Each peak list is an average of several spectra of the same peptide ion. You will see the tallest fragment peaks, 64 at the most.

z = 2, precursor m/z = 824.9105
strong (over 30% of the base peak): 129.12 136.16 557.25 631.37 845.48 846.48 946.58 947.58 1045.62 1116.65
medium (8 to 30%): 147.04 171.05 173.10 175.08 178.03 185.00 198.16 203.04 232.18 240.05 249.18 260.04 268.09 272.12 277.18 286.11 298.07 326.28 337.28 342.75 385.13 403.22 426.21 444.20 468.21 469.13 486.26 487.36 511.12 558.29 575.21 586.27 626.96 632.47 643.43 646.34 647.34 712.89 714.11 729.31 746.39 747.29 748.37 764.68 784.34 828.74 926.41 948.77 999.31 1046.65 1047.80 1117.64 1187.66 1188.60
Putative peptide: ASDSTAAVTVDGSALAGR
Probability correct: 99%
PTMs: none
Calculated mass: 1647.8064 Da
Explained intensity: 39%
Bond coverage: 10 of 17
Residues the ladder does not order: A1-T5, G12-S13, A14-A16
Peak identities: y1 at 175.08, y2 at 232.18, b5-18 at 444.20, y5 at 487.36, b7-18 at 586.27, y7 at 631.37, y7+i at 632.47, y8 at 746.39, y8+i at 747.29, y9 at 845.48, y9+i at 846.48, y10 at 946.58, y10+i at 947.58, y11 at 1045.62, y11+i at 1046.65, y12 at 1116.65, y13 at 1187.66, y13+i at 1188.60

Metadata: Species sampled: Zea mays. MS2 fragmentation method: HCD. Fragment m/z values are accurate only to about 0.5.